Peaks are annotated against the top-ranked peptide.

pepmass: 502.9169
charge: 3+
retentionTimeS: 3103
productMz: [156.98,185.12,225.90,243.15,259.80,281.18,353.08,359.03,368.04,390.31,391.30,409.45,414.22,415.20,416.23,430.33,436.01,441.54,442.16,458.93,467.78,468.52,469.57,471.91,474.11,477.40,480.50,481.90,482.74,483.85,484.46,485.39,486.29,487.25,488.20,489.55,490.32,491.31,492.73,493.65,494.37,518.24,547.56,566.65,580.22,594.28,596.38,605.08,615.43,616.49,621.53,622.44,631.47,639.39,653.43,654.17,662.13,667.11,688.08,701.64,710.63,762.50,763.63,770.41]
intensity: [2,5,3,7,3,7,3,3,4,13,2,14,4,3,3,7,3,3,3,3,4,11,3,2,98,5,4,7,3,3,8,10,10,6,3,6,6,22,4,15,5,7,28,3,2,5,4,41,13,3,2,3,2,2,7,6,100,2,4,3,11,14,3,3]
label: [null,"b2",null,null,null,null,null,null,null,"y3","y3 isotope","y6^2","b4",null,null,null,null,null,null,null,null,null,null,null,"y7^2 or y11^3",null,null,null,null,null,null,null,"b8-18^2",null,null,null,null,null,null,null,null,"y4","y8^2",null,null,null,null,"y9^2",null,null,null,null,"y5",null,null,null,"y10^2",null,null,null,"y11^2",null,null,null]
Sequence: SPNDFEWLKQSR
Assignment confidence: 0.99
Molecular formula: C67H99N19O21
Bonds covered: 8 of 11
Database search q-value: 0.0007
Precursor neutral mass: 1505.729 Da
Residues the ladder does not order: F5-E6, Q10-R12

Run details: The biological source of the sample is Magallana gigas. Recorded for this sample: material: gill mitochondria. Protein cleavage by trypsin. MS/MS fragmentation: CID. MS2 resolution: low (0.5 m/z tolerance).